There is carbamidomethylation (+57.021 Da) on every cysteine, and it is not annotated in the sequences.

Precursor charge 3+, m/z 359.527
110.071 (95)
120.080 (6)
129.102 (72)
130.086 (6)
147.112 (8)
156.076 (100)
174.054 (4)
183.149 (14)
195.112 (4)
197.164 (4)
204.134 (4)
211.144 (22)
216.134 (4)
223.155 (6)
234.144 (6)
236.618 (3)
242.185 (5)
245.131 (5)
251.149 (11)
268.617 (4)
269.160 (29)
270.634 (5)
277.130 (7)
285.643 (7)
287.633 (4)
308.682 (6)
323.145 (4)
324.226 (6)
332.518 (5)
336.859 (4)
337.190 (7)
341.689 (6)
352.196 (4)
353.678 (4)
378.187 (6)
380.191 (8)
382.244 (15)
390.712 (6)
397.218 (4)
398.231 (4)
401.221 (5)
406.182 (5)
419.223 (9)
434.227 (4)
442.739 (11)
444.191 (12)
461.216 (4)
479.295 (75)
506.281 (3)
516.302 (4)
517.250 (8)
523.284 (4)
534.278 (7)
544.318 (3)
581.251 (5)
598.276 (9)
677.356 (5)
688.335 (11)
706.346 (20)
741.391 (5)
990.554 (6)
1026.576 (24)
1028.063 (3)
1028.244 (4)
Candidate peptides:
1) KM[+15.9949]ANHPLLH [99%]
Matched intensity: 55%
Backbone bonds with an ion: 6 of 8
From protein: SWI/SNF-related matrix-associated actin-dependent regulator of chromatin subfamily A containing DEAD/H box 1 (SMARCAD1, Q9H4L7)
Protein positions: 780-788
Residues the ladder does not order: K1-M2, A3-N4
Ions assigned: y1 (156.076), imm. H (110.071), y4 (479.295), y2 (269.160), internal-PL (211.144), y3 (382.244), internal-PL-CO (183.149), b4-NH3 (444.191), y2-H2O (251.149), b5 (598.276), b5-CH4SO (534.278), y5++ (308.682), internal-PLL (324.226), y7++ (401.221), b5-NH3 (581.251), b4-CH4SO (397.218), internal-ANH (323.145), b4 (461.216)

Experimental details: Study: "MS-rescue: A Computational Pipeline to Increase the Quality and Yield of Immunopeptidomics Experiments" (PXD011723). The sample comes from Homo sapiens. The peptides were not produced by a protease digestion step. These spectra were measured on Orbitrap Fusion Lumos.